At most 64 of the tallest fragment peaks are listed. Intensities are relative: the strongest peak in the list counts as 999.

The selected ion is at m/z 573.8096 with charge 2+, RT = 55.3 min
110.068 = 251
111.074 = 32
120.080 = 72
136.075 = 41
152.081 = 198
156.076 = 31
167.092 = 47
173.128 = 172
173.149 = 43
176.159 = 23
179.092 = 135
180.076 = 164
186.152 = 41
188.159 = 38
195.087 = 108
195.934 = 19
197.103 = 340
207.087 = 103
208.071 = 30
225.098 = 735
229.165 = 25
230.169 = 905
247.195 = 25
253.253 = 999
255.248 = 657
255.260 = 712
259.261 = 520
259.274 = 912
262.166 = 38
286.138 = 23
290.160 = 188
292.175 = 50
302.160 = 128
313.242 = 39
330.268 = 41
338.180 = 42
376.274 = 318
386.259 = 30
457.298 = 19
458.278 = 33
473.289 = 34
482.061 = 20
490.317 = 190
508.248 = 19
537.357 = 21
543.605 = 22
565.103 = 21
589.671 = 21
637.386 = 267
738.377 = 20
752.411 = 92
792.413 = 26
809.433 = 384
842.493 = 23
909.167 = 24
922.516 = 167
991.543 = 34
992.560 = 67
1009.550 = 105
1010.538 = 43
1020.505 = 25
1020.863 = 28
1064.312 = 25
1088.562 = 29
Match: HSIGDFNK[TMT6plex]
Certainty: very strong, 99%
Elemental formula: C48[13C]4H80N13[15N]O15
Monoisotopic mass: 1145.6032 Da
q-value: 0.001
Measured neutral mass: 1145.605 Da
Order not fixed by the main ion series: none
Peak labels: 376.274 (y1); 490.317 (y2); 637.386 (y3); 752.411 (y4); 809.433 (y5); 922.516 (y6); 1009.550 (y7); 225.098 (b2); 338.180 (b3); 473.289 (y2-17); 792.413 (y5-17); 991.543 (y7-18); 207.087 (b2-18); 197.103 (a2); 286.138 (int IGD); 120.080 (immonium F); 230.169 (cleaved tag)

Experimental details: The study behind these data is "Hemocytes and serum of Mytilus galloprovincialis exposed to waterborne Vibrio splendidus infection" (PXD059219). The sample originates from Mytilus galloprovincialis. Experimental condition: run type: fraction series; material: hemocytes; tmt mix: 5 control and 5 Vibrio splendidus infected pools; fraction: high pH fraction 4. Protein digestion was performed with trypsin. The spectra were recorded on LTQ Orbitrap Elite.